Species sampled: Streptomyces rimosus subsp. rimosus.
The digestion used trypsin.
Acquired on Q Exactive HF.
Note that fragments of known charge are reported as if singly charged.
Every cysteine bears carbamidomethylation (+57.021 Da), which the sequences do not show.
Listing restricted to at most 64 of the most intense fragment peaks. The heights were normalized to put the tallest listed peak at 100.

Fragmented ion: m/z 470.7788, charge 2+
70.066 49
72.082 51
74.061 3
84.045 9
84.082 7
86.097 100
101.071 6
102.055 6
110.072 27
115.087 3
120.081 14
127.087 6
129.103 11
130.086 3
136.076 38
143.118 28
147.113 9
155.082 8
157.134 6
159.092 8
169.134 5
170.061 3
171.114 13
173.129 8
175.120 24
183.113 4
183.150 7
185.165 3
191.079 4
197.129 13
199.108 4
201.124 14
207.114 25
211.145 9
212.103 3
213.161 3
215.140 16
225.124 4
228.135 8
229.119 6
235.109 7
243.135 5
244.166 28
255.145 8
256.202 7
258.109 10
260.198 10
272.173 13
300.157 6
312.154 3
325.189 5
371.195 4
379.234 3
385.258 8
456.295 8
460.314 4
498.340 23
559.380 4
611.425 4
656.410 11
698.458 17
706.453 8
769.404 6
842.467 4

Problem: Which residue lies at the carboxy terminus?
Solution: Lysine (K)

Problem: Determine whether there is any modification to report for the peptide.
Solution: Nope.

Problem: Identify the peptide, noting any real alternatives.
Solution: AYFVSLLK (secure, 98%)

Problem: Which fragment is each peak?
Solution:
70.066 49 ?
72.082 51 immonium V
74.061 3 ?
84.045 9 ?
84.082 7 immonium K-NH3
86.097 100 immonium L/I
101.071 6 ?
102.055 6 ?
110.072 27 ?
115.087 3 ?
120.081 14 immonium F
127.087 6 ?
129.103 11 y1-H2O
130.086 3 y1-NH3
136.076 38 immonium Y
143.118 28 ?
147.113 9 y1
155.082 8 ?
157.134 6 ?
159.092 8 ?
169.134 5 ?
170.061 3 ?
171.114 13 ?
173.129 8 ?
175.120 24 ?
183.113 4 ?
183.150 7 ?
185.165 3 ?
191.079 4 ?
197.129 13 ?
199.108 4 ?
201.124 14 ?
207.114 25 a2
211.145 9 ?
212.103 3 ?
213.161 3 ?
215.140 16 ?
225.124 4 ?
228.135 8 ?
229.119 6 ?
235.109 7 b2
243.135 5 ?
244.166 28 ?
255.145 8 ?
256.202 7 ?
258.109 10 ?
260.198 10 y2
272.173 13 ?
300.157 6 ?
312.154 3 ?
325.189 5 ?
371.195 4 ?
379.234 3 ?
385.258 8 ?
456.295 8 ?
460.314 4 y4
498.340 23 ?
559.380 4 y5
611.425 4 ?
656.410 11 ?
698.458 17 ?
706.453 8 y6
769.404 6 ?
842.467 4 ?

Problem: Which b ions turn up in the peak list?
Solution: b2.

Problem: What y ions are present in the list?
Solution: y1, y2, y4, y5 and y6.

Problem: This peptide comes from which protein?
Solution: Formate dehydrogenase-O major subunit (fdoG, A0ABY3ZCY6), residues 526 to 533.